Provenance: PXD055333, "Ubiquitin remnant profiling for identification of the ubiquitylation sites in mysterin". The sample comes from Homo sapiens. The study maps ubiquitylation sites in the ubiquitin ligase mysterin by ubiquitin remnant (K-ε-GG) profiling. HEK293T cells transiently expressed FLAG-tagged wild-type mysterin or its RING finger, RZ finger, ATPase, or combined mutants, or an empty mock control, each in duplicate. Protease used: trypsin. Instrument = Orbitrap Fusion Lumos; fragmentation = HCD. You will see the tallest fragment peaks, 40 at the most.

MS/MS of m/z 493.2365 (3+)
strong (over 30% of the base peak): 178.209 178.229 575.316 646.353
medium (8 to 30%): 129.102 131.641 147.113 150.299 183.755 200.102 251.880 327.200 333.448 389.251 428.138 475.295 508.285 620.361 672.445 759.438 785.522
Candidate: AAMDNSEIAGEK[+114.0429]K 90%
Formula: C59H100N18O24S; Calculated mass: 1476.6879 Da; Precursor error: -0.1 ppm; Intensity explained: 33%; Bonds covered: 5 of 12; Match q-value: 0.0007; Precursor neutral mass: 1476.688 Da; Order not shown by the fragments: A1-E7, G10-E11
Matched peaks: [(147.11, "y(1)"), (389.25, "y(2)"), (575.32, "y(4)"), (646.35, "y(5)"), (759.44, "y(6)"), (129.10, "y(1)-H2O")]